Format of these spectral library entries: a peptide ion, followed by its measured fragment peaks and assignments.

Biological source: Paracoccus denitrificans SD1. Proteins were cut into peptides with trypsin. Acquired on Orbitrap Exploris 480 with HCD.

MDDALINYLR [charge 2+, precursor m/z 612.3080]
86.097	42	Imm-L/I
87.942	2	?
97.366	9	?
104.053	98	Imm-M
110.071	4	?
120.081	96	?
136.076	17	Imm-Y
138.055	14	?
157.061	7	?
157.133	9	int(AL-CO)
174.058	13	?
175.071	4	?
175.119	34	y1
183.149	5	?
185.128	7	int(AL)
187.071	8	int(DA)
201.069	18	?
202.053	5	?
203.066	17	int(DD-CO)
219.080	27	a2
231.061	5	int(DD)
233.165	15	?
247.074	30	b2
256.165	5	?
261.160	6	?
271.177	4	y2-NH3
288.202	8	y2
300.156	8	int(DAL)
302.098	22	int(DDA)
304.129	2	?
304.162	5	?
350.134	31	?
362.101	55	b3
387.132	4	?
391.197	2	int(INY)
405.146	9	a4
415.127	4	b4-H2O
415.182	13	int(DDAL)
417.251	7	?
433.138	22	b4
451.267	8	y3
475.182	2	?
501.203	6	?
518.230	10	a5
546.223	7	b5
548.286	38	y4-NH3
549.282	7	?
565.309	57	y4
647.354	24	?
678.393	100	y5
744.369	5	?
761.397	64	?
772.358	2	?
791.477	58	y6
795.359	8	?
855.394	6	?
862.513	30	y7
874.481	26	?
958.424	4	?
977.541	54	y8
1021.548	9	?
1039.515	5	?
1075.539	2	y9-NH3
1092.568	47	y9
Confidence in the match: 0.99

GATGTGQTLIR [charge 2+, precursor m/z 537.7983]
84.045	14	Imm-Q-NH3
86.097	11	Imm-L/I
93.943	4	?
97.365	12	?
101.071	47	a2
110.071	4	?
113.071	3	?
129.066	34	b2
129.103	4	?
131.082	11	int(TG-CO)
141.066	12	int(TG-H2O)
145.098	4	?
159.076	31	int(TG)
167.056	3	?
175.119	57	y1
184.108	15	?
185.091	17	?
198.087	4	int(GTG-H2O)
212.103	10	b3-H2O
214.119	9	?
216.098	4	int(GTG)
224.103	4	?
230.113	27	b3
232.129	3	?
241.130	5	?
242.114	4	int(TGT-H2O)
243.110	4	?
260.124	9	int(TGT)
269.124	26	b4-H2O
287.135	5	b4
288.202	26	y2
299.062	10	?
299.133	4	?
300.062	12	?
301.059	3	?
352.164	4	?
370.172	12	b5-H2O
377.220	4	?
385.729	10	y7-H2O^2
388.183	4	b5
394.736	5	y7^2
401.288	17	y3
405.237	10	?
414.241	29	y8-H2O^2
434.238	11	?
443.249	4	?
455.758	16	?
464.763	46	y9-H2O^2
474.274	3	?
493.272	4	?
497.774	4	?
502.335	41	y4
519.787	21	?
528.792	15	precursor-H2O^2
630.392	19	y5
670.387	5	y6-NH3
684.382	3	?
687.415	100	y6
788.463	55	y7
827.474	18	y8-H2O
828.465	4	y8-NH3
845.482	95	y8
928.518	10	y9-H2O
946.525	20	y9
Confidence in the match: 0.99

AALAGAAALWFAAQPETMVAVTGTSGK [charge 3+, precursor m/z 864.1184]
199.108	7	int(PE-CO)
200.102	9	int(AQ)
211.144	5	?
219.113	5	int(FA)
227.103	14	int(PE)
256.165	24	b3
271.140	10	int(AAQ)
291.166	6	y3
310.139	9	int(PET-H2O)
327.204	11	b4
328.151	12	int(PET)
342.177	8	?
384.225	8	b5
392.214	4	y4
405.191	5	int(WFA)
410.239	6	?
413.215	5	?
427.266	6	a6
449.234	12	y5
455.262	15	b6
459.190	6	int(PETM)
481.277	4	?
484.253	4	?
522.293	5	?
526.299	15	b7
550.283	26	y6
557.805	6	?
558.250	5	?
589.315	5	?
597.336	22	b8
604.290	5	?
629.295	5	int(PETMVA)
630.317	9	y13-H2O^2
639.315	19	?
639.826	13	?
641.344	4	?
649.351	18	y7
660.348	7	?
694.347	8	y14-H2O^2
710.420	20	b9
717.370	6	?
720.388	32	y8
728.368	5	?
731.386	5	?
788.406	10	?
819.457	23	y9
859.447	10	?
896.498	21	b10
930.479	5	?
950.496	13	y10
968.582	5	?
972.530	4	?
1043.568	13	b11
1051.545	20	y11
1114.607	9	b12
1170.642	6	?
1180.588	7	y12
1185.643	4	b13
1259.636	8	y13-H2O
1277.641	100	y13
1388.670	7	y14-NH3
1405.693	6	y14
1476.737	6	y15
1547.773	6	y16
Confidence in the match: 0.99

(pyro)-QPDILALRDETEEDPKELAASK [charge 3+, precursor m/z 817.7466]
178.752	3	?
181.097	3	a2
201.123	12	?
209.092	6	b2
216.134	5	y2-H2O
226.155	8	int(PK)
234.145	16	y2
247.074	5	?
305.182	7	y3
324.119	11	b3
376.117	8	?
376.218	5	y4
409.208	36	a4
413.245	4	y8-H2O^2
419.225	2	?
422.250	100	y8^2
437.203	23	b4
479.766	3	y9^2
489.302	6	y5
520.271	5	?
539.319	5	int(PKELA)
544.285	5	y10^2
550.287	13	b5
610.357	8	int(PKELAA)
618.346	14	y6
621.325	6	b6
659.333	4	y12^2
690.381	6	?
697.388	6	?
710.041	6	y19^3
746.440	8	y7
748.721	3	?
784.434	7	?
803.463	3	?
811.742	6	precursor-H2O^3
843.493	26	y8
859.416	4	y15^2
875.337	2	?
890.504	3	b8
915.957	8	y16^2
918.491	12	?
942.466	4	y17-H2O^2
951.475	22	y17^2
958.522	6	y9
981.971	4	b17^2
982.469	5	b17^2 iso1
988.419	3	?
999.019	3	y18-H2O^2
1005.534	3	b9
1008.018	17	y18^2
1017.565	4	?
1059.460	9	?
1074.577	16	?
1087.561	6	y10
1134.579	8	b10
1172.546	7	?
1217.606	3	b11-H2O
1235.632	4	b11
1236.624	4	?
1260.662	5	?
1285.627	3	?
1364.669	8	b12
1493.715	8	b13
1608.740	59	b14
Confidence in the match: 0.99